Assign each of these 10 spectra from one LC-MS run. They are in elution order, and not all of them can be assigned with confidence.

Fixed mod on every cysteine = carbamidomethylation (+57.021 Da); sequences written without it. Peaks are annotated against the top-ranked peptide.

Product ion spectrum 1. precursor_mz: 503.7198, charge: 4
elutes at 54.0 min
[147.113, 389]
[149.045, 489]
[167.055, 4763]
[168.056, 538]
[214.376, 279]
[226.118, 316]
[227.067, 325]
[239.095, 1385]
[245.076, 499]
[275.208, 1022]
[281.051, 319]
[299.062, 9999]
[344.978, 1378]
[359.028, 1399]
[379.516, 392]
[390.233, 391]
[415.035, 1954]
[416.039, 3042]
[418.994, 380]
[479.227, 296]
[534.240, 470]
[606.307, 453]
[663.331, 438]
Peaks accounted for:
- 147.113: y1
- 227.067: b2-H2O
- 245.076: b2
- 275.208: y2
- 390.233: y3
- 479.227: precursor-H3PO4^4
- 534.240: b9-H3PO4^2
- 606.307: y5
- 663.331: y6
Proposed peptides:
* [+42.0106]-SDEEKRPNS[+79.9663]PSGSEDKK	0.80
* [+42.0106]-SDEEKRPNSPS[+79.9663]GSEDKK	0.05
Localization is not certain.

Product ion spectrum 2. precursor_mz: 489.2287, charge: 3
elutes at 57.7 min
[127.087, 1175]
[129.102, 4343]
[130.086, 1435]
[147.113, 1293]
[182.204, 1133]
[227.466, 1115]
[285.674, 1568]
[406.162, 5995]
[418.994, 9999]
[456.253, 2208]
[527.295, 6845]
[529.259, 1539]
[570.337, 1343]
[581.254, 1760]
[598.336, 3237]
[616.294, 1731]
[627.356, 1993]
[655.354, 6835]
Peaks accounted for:
- 127.087: b2-NH3^2
- 129.102: y1-H2O
- 130.086: y1-NH3
- 147.113: y1
- 406.162: y7^2
- 456.253: b4
- 527.295: b5
- 529.259: y5-H3PO4
- 570.337: a6
- 598.336: b6
- 616.294: y6-H3PO4
- 627.356: a7
- 655.354: b7
Proposed peptides:
* IRADAAGPSS[+79.9663]PSEK	0.80
* IRADAAGPSSPS[+79.9663]EK	0.15
* IRADAAGPS[+79.9663]SPSEK	0.05
Localization is not certain.

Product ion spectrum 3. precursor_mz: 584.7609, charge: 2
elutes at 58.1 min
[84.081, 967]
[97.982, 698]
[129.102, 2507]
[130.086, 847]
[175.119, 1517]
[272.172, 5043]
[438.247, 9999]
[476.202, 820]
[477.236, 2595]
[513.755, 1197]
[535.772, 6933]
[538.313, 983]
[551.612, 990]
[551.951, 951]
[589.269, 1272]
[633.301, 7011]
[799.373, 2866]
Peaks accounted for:
- 175.119: y1
- 272.172: y2
- 438.247: y4-H3PO4
- 535.772: precursor-H3PO4^2
- 633.301: b5
- 799.373: b7-H3PO4
Proposed peptides:
* TPYRDPS[+79.9663]PR	0.90
Monoisotopic mass: 1167.5074 Da; Error: -0.1 ppm; Bond coverage: 3 of 8

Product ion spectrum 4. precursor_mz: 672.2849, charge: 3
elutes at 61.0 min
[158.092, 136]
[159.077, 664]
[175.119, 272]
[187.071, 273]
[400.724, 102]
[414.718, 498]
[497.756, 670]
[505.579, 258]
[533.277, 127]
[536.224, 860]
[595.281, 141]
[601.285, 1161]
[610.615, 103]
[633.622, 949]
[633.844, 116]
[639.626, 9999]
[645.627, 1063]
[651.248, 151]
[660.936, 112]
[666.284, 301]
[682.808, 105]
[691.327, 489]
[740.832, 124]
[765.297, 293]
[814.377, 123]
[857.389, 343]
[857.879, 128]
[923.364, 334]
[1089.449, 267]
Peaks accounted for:
- 158.092: y1-NH3
- 159.077: a2
- 175.119: y1
- 187.071: b2
- 414.718: b7^2
- 497.756: b9-H3PO4^2
- 533.277: b10-H3PO4^2
- 536.224: y4
- 639.626: precursor-H3PO4^3
- 651.248: y5
- 666.284: precursor-H2O^3
- 682.808: b12^2
- 691.327: b13-H3PO4^2
- 765.297: y6
- 923.364: y8
- 1089.449: y10-H3PO4
Proposed peptides:
* DASELRRPS[+79.9663]ASNDSNCR	0.85
* DAS[+79.9663]ELRRPSASNDSNCR	0.15
Localization is not certain.
Monoisotopic mass: 2013.8324 Da; Error: +0.2 ppm; Bond coverage: 7 of 16

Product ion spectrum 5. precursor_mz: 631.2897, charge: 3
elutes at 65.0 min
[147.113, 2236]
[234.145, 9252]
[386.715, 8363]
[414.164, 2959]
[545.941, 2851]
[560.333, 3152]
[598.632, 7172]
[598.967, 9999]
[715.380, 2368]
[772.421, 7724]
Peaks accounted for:
- 147.113: y1
- 234.145: y2
- 386.715: y8^2
- 598.632: precursor-H3PO4^3
- 598.967: precursor-H3PO4^3 iso1
- 772.421: y8
Proposed peptides:
* SASHDRT[+79.9663]PSTPDAIAASK	0.15
* S[+79.9663]ASHDRTPSTPDAIAASK	0.15
* SAS[+79.9663]HDRTPSTPDAIAASK	0.10
* SASHDRTPST[+79.9663]PDAIAASK	0.10
Localization is not certain.

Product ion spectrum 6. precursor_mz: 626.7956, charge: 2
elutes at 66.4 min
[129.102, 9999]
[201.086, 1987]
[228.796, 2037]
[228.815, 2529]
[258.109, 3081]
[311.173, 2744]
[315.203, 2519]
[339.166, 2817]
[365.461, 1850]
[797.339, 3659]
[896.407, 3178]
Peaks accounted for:
- 129.102: y1-H2O
- 201.086: b2
- 258.109: b3
- 315.203: y3
- 339.166: b4-H2O
- 797.339: y7
- 896.407: y8
Proposed peptides:
* EAGVVVTDS[+79.9663]PAK	0.80
* EAGVVVT[+79.9663]DSPAK	0.05
Localization is not certain.

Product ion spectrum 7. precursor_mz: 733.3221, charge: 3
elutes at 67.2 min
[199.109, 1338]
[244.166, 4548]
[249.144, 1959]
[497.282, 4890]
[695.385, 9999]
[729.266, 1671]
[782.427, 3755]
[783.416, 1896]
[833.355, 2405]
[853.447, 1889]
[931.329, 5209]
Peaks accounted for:
- 199.109: int PT
- 249.144: y4^2
- 497.282: y4
- 695.385: y6
- 729.266: b6
- 782.427: y7
- 833.355: b8-H3PO4
- 853.447: y8
- 931.329: b8
Proposed peptides:
* RNS[+79.9663]YGASDPTSEASPTPPQR	0.75
* RNSY[+79.9663]GASDPTSEASPTPPQR	0.05
* RNSYGAS[+79.9663]DPTSEASPTPPQR	0.05
Localization is not certain.

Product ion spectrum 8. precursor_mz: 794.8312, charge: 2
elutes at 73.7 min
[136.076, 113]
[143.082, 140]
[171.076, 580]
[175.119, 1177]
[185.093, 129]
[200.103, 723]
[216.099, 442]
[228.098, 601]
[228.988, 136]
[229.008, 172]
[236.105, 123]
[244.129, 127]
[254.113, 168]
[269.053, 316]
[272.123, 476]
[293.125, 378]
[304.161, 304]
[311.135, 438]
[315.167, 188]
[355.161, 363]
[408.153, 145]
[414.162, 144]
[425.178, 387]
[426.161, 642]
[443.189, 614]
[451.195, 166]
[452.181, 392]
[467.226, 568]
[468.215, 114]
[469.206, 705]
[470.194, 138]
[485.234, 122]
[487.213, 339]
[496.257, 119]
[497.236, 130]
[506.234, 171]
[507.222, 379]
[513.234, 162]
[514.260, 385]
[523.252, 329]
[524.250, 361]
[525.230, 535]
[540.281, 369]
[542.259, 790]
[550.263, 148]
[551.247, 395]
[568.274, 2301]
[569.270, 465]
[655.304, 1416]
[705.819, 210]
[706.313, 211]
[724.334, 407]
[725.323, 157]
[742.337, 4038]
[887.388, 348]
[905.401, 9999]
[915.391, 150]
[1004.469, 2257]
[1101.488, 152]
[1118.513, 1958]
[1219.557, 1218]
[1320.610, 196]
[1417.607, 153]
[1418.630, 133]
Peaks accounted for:
- 136.076: Imm-Y
- 171.076: b2-H3PO4
- 175.119: y1
- 216.099: int TN
- 269.053: b2
- 272.123: b3-H3PO4
- 304.161: y2
- 315.167: int TNV
- 467.226: y3
- 487.213: b5-H3PO4
- 550.263: y4-H2O
- 551.247: y4-NH3
- 568.274: y4
- 655.304: y5
- 742.337: y6
- 887.388: y7-H2O
- 905.401: y7
- 1004.469: y8
- 1101.488: y9-NH3
- 1118.513: y9
- 1219.557: y10
- 1320.610: y11
Proposed peptides:
* TS[+79.9663]TTNVYSSTYER	0.70
* T[+79.9663]STTNVYSSTYER	0.30
Localization is not certain.

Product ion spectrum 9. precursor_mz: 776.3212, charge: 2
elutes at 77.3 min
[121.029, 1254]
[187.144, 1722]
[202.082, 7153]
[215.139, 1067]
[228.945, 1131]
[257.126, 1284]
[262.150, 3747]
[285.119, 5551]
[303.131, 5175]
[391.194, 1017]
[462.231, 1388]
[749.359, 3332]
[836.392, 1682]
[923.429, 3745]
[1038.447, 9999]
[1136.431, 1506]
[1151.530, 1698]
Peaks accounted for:
- 187.144: int TI-CO
- 202.082: b2
- 215.139: int TI
- 262.150: y2
- 285.119: b3-H2O
- 303.131: b3
- 391.194: y3
- 462.231: y4
- 749.359: y7-H3PO4
- 836.392: y8-H3PO4
- 923.429: y9-H3PO4
- 1038.447: y10-H3PO4
- 1136.431: y10
- 1151.530: y11-H3PO4
Proposed peptides:
* SNTIDSSAS[+79.9663]FAESR	0.90
* SNTIDSS[+79.9663]ASFAESR	0.10
Localization is not certain.
Monoisotopic mass: 1550.6250 Da; Error: +1.8 ppm; Bond coverage: 6 of 13

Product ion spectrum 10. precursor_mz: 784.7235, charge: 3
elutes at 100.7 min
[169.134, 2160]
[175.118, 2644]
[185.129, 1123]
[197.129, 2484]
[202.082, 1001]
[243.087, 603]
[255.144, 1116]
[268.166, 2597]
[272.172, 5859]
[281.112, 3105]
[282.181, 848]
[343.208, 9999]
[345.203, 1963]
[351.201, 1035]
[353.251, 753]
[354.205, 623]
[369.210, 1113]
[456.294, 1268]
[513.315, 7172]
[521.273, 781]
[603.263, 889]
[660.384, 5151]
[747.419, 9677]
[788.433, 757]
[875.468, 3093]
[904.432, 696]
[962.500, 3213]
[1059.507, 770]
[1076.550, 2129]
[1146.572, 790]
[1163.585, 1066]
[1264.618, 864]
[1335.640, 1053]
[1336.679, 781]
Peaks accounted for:
- 169.134: int PV-CO
- 175.118: y1
- 185.129: b2
- 197.129: int PV
- 202.082: int SN
- 255.144: y2-NH3
- 268.166: int APV
- 272.172: y2
- 282.181: b3
- 343.208: y3
- 456.294: y4
- 513.315: y5
- 660.384: y6
- 747.419: y7
- 875.468: y8
- 904.432: b9
- 962.500: y9
- 1059.507: y10-NH3
- 1076.550: y10
- 1146.572: y11-NH3
- 1163.585: y11
- 1264.618: y12
Proposed peptides:
* IAPVATSS[+79.9663]PIATSNSQSFGIAPR	0.60
* IAPVATS[+79.9663]SPIATSNSQSFGIAPR	0.20
* IAPVAT[+79.9663]SSPIATSNSQSFGIAPR	0.15
Localization is not certain.

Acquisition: Derived from Caenorhabditis elegans. Digestion enzyme: trypsin. Measured on Q Exactive HF (HCD).